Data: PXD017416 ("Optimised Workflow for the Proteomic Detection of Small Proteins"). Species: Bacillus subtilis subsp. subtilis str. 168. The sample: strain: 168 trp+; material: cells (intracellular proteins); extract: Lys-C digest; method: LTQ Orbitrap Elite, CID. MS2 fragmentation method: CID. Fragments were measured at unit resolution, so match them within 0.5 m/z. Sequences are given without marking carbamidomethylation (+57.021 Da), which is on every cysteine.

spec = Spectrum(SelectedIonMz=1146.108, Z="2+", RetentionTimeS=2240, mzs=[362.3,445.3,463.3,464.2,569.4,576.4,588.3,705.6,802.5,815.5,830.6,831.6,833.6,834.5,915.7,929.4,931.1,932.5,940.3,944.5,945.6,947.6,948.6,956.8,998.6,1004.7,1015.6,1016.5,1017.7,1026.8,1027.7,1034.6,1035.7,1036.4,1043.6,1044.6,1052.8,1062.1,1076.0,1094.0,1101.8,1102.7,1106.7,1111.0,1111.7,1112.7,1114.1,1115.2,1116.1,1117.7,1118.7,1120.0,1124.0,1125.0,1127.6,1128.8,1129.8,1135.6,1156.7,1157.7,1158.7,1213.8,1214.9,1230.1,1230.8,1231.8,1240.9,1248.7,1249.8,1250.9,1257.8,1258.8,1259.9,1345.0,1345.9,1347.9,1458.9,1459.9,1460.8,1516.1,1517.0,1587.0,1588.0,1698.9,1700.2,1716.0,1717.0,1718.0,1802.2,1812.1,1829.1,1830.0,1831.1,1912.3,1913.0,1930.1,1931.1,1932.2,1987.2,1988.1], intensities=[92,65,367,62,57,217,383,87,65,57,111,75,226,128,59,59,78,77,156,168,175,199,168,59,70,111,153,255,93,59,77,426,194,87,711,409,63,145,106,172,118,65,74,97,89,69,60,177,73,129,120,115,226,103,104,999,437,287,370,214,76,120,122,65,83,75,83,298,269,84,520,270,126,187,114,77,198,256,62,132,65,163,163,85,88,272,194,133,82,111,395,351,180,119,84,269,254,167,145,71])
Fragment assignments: -
Peptide call: unknown
Observed mass: 2290.201 Da